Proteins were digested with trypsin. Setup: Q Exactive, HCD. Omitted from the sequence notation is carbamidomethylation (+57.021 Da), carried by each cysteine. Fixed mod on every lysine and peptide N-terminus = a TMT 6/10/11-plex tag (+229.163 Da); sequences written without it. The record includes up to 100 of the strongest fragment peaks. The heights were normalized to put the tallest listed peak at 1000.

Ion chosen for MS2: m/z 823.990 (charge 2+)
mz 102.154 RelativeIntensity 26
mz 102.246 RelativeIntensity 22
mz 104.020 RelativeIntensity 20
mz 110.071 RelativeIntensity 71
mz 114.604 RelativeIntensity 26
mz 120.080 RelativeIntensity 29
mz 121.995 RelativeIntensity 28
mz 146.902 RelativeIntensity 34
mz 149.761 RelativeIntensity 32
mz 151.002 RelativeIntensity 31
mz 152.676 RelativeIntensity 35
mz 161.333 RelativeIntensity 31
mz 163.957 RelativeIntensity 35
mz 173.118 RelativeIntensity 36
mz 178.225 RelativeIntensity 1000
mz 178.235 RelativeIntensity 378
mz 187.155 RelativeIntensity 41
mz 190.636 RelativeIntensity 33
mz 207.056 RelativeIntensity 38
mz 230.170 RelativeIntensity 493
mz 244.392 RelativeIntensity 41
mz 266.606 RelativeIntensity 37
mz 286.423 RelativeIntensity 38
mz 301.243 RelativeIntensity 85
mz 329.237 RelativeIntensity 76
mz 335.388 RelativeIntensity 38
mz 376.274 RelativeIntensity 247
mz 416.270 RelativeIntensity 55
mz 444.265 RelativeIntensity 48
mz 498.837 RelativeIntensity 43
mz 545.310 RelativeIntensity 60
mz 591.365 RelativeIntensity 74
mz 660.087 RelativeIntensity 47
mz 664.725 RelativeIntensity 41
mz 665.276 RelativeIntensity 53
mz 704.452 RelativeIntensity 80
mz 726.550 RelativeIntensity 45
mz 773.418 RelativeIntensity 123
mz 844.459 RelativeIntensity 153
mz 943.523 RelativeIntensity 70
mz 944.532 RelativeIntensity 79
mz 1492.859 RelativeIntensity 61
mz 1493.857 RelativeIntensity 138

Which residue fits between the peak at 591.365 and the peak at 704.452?
The interval measures 113.087 and matches leucine or isoleucine (L/I), residue mass 113.084.

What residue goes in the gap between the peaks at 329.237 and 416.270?
That is a gap of 87.033, so it matches serine (S) (residue mass 87.032).

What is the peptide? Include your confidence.
VSEVEAVLSQK
How sure: confident, 99%
Could also be: none

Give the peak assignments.
mz,ion
230.170,intact tag
376.274,y1
844.459,b6
773.418,b5
301.243,a1
704.452,y4
944.532,b7 13C
329.237,b1
591.365,y3
943.523,b7
545.310,b3
416.270,b2

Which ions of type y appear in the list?
y1, y3 and y4.

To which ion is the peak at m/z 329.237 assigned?
The peak at m/z 329.237 is b1: the first residue (V), charge 1+.

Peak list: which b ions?
b1, b2, b3, b5, b6 and b7.

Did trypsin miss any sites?
None.